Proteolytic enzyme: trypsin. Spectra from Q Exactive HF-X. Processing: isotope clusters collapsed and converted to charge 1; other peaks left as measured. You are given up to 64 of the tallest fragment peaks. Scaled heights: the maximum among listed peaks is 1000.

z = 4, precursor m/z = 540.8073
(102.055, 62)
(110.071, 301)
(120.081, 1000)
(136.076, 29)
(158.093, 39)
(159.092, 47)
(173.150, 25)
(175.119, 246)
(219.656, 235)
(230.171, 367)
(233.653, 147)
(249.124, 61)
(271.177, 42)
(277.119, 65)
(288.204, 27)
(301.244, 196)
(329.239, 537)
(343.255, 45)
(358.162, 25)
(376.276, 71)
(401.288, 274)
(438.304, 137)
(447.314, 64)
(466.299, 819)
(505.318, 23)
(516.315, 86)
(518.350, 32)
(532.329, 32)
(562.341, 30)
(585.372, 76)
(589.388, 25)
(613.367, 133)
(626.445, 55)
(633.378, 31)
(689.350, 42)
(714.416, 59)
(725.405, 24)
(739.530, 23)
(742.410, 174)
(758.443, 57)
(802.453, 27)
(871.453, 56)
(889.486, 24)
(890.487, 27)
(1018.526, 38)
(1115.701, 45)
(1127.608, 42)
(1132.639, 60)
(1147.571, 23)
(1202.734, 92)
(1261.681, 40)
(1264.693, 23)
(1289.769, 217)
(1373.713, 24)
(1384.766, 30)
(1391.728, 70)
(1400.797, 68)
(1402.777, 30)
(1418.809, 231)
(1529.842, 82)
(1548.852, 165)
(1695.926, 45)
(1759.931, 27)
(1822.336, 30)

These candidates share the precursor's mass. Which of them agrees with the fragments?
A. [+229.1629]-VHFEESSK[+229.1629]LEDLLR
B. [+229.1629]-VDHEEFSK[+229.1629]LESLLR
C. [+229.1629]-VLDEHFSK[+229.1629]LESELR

The answer is [+229.1629]-VHFEESSK[+229.1629]LEDLLR, option A. Matching b and y ions: 17 for A, 5 for B and 3 for C.

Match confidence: 99%
Annotation: 175.119 (y1), 288.204 (y2), 401.288 (y3), 516.315 (y4), 758.443 (y6), 1115.701 (y7), 1202.734 (y8), 1289.769 (y9), 1418.809 (y10), 329.239 (b1), 466.299 (b2), 233.653 (b2^2), 613.367 (b3), 742.410 (b4), 871.453 (b5), 1402.777 (b8), 1759.931 (b11), 158.093 (y1-NH3), 271.177 (y2-NH3), 1400.797 (y10-H2O), 1529.842 (y11-H2O), 1384.766 (b8-H2O), 301.244 (a1), 438.304 (a2), 585.372 (a3), 714.416 (a4), 249.124 (internal FE-CO), 277.119 (internal FE), 358.162 (internal LED), 532.329 (internal SSK[+229.1629]), 102.055 (immonium E), 110.071 (immonium H), 120.081 (immonium F), 230.171 (tag ion)